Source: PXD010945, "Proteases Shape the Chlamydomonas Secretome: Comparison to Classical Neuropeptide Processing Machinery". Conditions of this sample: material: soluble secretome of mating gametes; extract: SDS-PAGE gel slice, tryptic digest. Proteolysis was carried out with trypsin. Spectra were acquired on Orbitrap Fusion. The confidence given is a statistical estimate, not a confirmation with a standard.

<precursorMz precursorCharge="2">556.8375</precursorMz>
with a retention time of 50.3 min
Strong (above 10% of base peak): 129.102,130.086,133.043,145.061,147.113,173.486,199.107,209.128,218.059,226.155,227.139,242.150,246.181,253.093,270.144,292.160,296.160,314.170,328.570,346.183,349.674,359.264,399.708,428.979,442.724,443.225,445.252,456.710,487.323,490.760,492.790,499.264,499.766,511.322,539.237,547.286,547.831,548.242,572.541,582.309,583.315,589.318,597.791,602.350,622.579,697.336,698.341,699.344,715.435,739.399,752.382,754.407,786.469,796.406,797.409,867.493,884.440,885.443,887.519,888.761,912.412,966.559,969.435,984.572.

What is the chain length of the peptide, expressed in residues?
11 residues in total.

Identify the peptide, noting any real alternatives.
KPTALDGALVK (almost certain)

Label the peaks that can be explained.
y1-H2O+	129.102
y1-NH3+	130.086
y1+	147.113
b2-NH3+	209.128
b2+	226.155
internal GAL	242.150
y2+	246.181
internal PTA	270.144
y3+	359.264
y5+	487.323
y10++	492.790
b5+	511.322
precursor-H2O++	547.831
y6+	602.350
y7+	715.435
b8+	754.407
y8+	786.469
b9+	867.493
y9+	887.519
b10+	966.559
y10+	984.572